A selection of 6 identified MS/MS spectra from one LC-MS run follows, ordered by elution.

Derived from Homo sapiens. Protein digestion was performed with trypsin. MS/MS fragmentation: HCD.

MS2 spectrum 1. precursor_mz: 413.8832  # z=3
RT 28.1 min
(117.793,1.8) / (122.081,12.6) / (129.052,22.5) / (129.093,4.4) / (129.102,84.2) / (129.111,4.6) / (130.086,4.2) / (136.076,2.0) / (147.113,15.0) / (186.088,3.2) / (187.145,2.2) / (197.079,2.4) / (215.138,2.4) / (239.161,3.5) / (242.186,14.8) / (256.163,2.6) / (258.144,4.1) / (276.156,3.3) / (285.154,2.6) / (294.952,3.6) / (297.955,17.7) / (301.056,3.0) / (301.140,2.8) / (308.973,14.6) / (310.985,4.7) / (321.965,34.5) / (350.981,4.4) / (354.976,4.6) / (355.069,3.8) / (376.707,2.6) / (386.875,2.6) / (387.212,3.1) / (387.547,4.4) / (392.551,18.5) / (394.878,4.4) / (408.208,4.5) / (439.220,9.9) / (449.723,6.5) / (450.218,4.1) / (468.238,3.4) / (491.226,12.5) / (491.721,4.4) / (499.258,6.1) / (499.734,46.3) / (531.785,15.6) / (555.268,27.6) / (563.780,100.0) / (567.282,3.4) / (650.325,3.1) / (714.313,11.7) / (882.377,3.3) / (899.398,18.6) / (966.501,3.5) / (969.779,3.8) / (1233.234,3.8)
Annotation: 147.11 -> y1 +K, 276.16 -> y2 +E, 439.22 -> y3 +Y, 567.28 -> y4 +Q, 714.31 -> y5 +M(ox), 899.40 -> y7 +GQ, 499.73 -> y8²⁺ +V, 563.78 -> y9²⁺ +K, 242.19 -> b2 +IK, 129.10 -> y1-H2O, 130.09 -> y1-NH3, 258.14 -> y2-H2O, 491.23 -> y8-NH3²⁺, 531.79 -> y9-CH4SO²⁺, 555.27 -> y9-NH3²⁺, 392.55 -> p-CH4SO³⁺, 408.21 -> p-NH3³⁺, 186.09 -> GQ internal, 285.15 -> VGQ internal, 136.08 -> imm Y
Matches: {"IKVGQM(ox)QYEK": "99%"}

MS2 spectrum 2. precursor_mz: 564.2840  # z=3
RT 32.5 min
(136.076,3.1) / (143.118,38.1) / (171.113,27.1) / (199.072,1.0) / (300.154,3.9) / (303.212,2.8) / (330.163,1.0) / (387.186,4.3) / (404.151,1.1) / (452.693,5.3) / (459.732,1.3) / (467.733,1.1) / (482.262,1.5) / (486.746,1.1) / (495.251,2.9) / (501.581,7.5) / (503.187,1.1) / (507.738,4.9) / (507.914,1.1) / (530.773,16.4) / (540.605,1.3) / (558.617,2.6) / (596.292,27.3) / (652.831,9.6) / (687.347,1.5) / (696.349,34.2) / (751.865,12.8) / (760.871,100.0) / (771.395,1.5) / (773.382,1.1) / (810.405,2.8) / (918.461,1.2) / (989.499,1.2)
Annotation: 303.21 -> y2 +RK, 918.46 -> y7, 459.73 -> y7²⁺, 989.50 -> y8 +A, 495.25 -> y8²⁺, 530.77 -> y9²⁺ +A, 596.29 -> y10²⁺ +M, 652.83 -> y11²⁺ +L, 696.35 -> y12²⁺ +S, 760.87 -> y13²⁺ +E, 810.41 -> y14²⁺ +V, 540.61 -> y14³⁺, 171.11 -> b2 +AV, 300.15 -> b3 +E, 387.19 -> b4 +S, 773.38 -> b8, 687.35 -> y12-H2O²⁺, 751.87 -> y13-H2O²⁺, 482.26 -> b5-H2O, 143.12 -> a2, 330.16 -> ESL internal
Matches: {"AVESLMAANEEKDRK": "99%"}

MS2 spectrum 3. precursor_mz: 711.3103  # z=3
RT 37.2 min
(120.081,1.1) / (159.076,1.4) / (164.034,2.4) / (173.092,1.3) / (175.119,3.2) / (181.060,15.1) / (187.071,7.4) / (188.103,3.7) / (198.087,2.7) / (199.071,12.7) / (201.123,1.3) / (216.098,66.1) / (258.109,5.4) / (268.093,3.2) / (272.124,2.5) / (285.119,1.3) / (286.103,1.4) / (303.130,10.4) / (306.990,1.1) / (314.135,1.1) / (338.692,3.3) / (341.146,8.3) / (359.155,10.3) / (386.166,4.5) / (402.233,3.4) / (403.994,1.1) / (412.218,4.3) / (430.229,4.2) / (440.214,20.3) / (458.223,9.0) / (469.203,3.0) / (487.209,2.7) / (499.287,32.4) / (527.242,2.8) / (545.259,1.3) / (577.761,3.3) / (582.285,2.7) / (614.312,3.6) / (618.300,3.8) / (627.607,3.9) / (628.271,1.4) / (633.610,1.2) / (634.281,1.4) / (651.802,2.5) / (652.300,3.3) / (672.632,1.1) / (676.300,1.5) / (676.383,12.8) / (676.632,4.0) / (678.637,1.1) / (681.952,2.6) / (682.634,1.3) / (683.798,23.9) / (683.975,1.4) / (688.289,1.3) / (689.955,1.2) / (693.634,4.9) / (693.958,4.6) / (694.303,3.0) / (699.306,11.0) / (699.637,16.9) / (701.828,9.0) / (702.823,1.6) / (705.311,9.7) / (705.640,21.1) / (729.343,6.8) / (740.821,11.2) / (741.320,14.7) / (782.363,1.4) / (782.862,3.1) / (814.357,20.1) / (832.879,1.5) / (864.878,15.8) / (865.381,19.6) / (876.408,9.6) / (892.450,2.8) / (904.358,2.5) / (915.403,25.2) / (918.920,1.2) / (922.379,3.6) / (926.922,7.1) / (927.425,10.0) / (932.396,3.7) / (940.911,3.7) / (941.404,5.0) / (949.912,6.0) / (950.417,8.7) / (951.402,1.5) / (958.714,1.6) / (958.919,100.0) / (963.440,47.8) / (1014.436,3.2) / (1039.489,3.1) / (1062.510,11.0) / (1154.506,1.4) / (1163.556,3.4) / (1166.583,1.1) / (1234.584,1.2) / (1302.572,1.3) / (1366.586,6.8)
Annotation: 175.12 -> y1 +R, 676.38 -> y5, 338.69 -> y5²⁺, 892.45 -> y7 +SE, 1039.49 -> y8 +M(ox), 1154.51 -> y9 +D, 577.76 -> y9²⁺, 1366.59 -> y11 +PD, 683.80 -> y11²⁺, 740.82 -> y12²⁺ +N, 814.36 -> y13²⁺ +F, 864.88 -> y14²⁺ +T, 915.40 -> y15²⁺ +T, 958.92 -> y16²⁺ +S, 216.10 -> b2 +SQ, 303.13 -> b3 +S, 652.30 -> b6 +TTF, 651.80 -> y11-CH4SO²⁺, 832.88 -> y14-CH4SO²⁺, 926.92 -> y16-CH4SO²⁺, 949.91 -> y16-H2O²⁺, 1014.44 -> y17-NH3²⁺, 198.09 -> b2-H2O, 199.07 -> b2-NH3, 285.12 -> b3-H2O, 286.10 -> b3-NH3, 386.17 -> b4-H2O, 487.21 -> b5-H2O, 634.28 -> b6-H2O, 188.10 -> a2, 705.31 -> p-H2O³⁺, 705.64 -> p-NH3³⁺, 314.14 -> SEP internal, 120.08 -> imm F, 741.32 -> y12²⁺+i, 865.38 -> y14²⁺+i, 927.43 -> y16-CH4SO²⁺+i, 950.42 -> y16-H2O²⁺+i
Matches: {"SQSTTFNPDDM(ox)SEPEFKR": "99%"}

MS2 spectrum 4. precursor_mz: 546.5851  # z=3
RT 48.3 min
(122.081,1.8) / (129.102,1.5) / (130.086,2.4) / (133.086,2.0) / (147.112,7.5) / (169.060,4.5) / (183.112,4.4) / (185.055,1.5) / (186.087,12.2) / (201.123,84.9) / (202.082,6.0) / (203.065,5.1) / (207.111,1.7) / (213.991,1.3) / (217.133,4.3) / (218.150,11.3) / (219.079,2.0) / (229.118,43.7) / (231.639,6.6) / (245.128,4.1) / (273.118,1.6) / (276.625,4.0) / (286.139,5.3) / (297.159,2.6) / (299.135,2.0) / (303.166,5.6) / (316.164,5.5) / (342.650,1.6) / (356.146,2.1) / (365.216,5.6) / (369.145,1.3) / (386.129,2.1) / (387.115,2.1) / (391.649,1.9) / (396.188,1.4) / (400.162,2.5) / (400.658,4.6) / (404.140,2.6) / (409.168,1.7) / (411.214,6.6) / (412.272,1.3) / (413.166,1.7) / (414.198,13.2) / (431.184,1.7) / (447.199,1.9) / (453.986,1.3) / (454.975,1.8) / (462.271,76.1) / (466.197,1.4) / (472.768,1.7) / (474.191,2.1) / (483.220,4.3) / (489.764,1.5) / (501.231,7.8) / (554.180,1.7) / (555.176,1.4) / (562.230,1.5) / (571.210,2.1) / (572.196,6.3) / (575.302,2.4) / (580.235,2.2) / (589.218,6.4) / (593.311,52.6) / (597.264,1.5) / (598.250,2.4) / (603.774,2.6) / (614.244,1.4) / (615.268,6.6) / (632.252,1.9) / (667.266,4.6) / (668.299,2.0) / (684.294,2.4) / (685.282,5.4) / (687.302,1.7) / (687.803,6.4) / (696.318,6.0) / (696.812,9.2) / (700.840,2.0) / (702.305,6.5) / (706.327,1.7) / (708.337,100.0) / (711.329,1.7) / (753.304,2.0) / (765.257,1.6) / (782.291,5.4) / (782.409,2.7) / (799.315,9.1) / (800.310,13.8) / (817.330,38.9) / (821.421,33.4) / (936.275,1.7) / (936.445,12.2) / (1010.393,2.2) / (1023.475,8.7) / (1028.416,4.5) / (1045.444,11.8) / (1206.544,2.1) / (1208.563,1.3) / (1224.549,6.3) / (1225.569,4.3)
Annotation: 147.11 -> y1 +K, 218.15 -> y2 +A, 365.22 -> y3 +F, 183.11 -> y3²⁺, 462.27 -> y4 +P, 231.64 -> y4²⁺, 593.31 -> y5 +M, 297.16 -> y5²⁺, 708.34 -> y6 +D, 821.42 -> y7 +L, 411.21 -> y7²⁺, 936.45 -> y8 +D, 1023.48 -> y9 +S, 1224.55 -> y11 +SN, 229.12 -> b2 +DL, 286.14 -> b3 +G, 414.20 -> b4 +Q, 501.23 -> b5 +S, 615.27 -> b6 +N, 702.31 -> b7 +S, 817.33 -> b8 +D, 1045.44 -> b10 +LD, 129.10 -> y1-H2O, 130.09 -> y1-NH3, 1206.54 -> y11-H2O, 603.77 -> y11-H2O²⁺, 668.30 -> y12-NH3²⁺, 696.32 -> y13-H2O²⁺, 696.81 -> y13-NH3²⁺, 396.19 -> b4-H2O, 483.22 -> b5-H2O, 597.26 -> b6-H2O, 598.25 -> b6-NH3, 684.29 -> b7-H2O, 685.28 -> b7-NH3, 799.32 -> b8-H2O, 800.31 -> b8-NH3, 1028.42 -> b10-NH3, 201.12 -> a2, 185.06 -> SD-H2O internal, 186.09 -> GQ internal, 202.08 -> SN internal, 203.07 -> SD internal, 217.13 -> PF-CO internal, 245.13 -> PF internal, 273.12 -> GQS internal, 316.16 -> PFA internal, 404.14 -> SNSD internal
Matches: {"DLGQSNSDLDMPFAK": "99%"}

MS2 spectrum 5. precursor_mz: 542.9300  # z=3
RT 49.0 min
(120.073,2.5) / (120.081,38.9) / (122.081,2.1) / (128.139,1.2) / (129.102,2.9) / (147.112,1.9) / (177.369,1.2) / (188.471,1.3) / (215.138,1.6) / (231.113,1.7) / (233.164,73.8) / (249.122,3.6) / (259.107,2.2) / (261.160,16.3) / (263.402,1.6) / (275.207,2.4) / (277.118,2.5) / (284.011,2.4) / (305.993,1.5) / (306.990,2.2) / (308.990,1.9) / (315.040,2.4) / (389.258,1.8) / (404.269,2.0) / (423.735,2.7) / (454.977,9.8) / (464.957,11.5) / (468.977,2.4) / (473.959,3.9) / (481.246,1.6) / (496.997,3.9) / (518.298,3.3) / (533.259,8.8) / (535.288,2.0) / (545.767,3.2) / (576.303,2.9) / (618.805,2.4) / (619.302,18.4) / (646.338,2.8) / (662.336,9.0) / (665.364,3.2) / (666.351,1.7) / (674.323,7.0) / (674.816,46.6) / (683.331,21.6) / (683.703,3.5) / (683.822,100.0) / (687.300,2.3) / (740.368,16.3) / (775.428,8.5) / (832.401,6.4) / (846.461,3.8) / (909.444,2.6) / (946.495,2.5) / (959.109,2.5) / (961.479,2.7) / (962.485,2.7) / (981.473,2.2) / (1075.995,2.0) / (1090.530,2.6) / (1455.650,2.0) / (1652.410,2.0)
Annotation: 147.11 -> y1 +K, 275.21 -> y2 +K, 662.34 -> y5 +EQ(deam)E, 775.43 -> y6 +L, 846.46 -> y7 +A, 423.74 -> y7²⁺, 961.48 -> y8 +D, 481.25 -> y8²⁺, 1090.53 -> y9 +E, 545.77 -> y9²⁺, 619.30 -> y10²⁺ +F, 683.82 -> y11²⁺ +E, 740.37 -> y12²⁺ +I, 261.16 -> b2 +FI, 129.10 -> y1-H2O, 674.82 -> y11-H2O²⁺, 233.16 -> a2, 249.12 -> EF-CO internal, 259.11 -> EF-H2O internal, 277.12 -> EF internal, 120.08 -> imm F, 962.49 -> y8+i
Matches: {"FIEFEDALEQ(deam)EKK": "90%"}

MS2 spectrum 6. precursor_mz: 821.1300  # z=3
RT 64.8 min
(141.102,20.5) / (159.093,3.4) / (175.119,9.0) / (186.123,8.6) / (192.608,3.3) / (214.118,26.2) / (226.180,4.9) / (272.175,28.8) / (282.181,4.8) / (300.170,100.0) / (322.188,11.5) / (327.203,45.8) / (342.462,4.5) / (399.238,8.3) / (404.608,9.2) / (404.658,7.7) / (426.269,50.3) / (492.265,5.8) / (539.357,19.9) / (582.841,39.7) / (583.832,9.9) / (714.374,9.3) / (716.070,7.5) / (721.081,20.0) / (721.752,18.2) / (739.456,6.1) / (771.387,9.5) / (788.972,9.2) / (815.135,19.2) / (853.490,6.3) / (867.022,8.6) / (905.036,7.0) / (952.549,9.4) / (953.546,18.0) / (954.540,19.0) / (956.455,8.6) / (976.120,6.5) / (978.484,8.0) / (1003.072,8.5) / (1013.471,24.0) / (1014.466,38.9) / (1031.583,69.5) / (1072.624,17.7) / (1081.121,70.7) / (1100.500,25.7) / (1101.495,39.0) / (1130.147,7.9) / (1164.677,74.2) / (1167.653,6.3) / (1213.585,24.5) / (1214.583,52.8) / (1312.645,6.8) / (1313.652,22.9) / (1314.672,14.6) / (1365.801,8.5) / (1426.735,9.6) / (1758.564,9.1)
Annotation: 175.12 -> y1 +R, 853.49 -> y7, 954.54 -> y8 +T, 1164.68 -> y10 +PL, 582.84 -> y10²⁺, 788.97 -> y14²⁺, 867.02 -> y16²⁺ +GV, 952.55 -> y18²⁺ +GN, 1003.07 -> y19²⁺ +T, 1031.58 -> y20²⁺ +G, 1081.12 -> y21²⁺ +V, 721.08 -> y21³⁺, 300.17 -> b2 +LW, 399.24 -> b3 +V, 1072.62 -> y21-NH3²⁺, 272.18 -> a2, 815.14 -> p-NH3³⁺, 159.09 -> imm W
Matches: {"LWVGTGNGVVISIPLTETVVLHR selected as M+1": "90%"}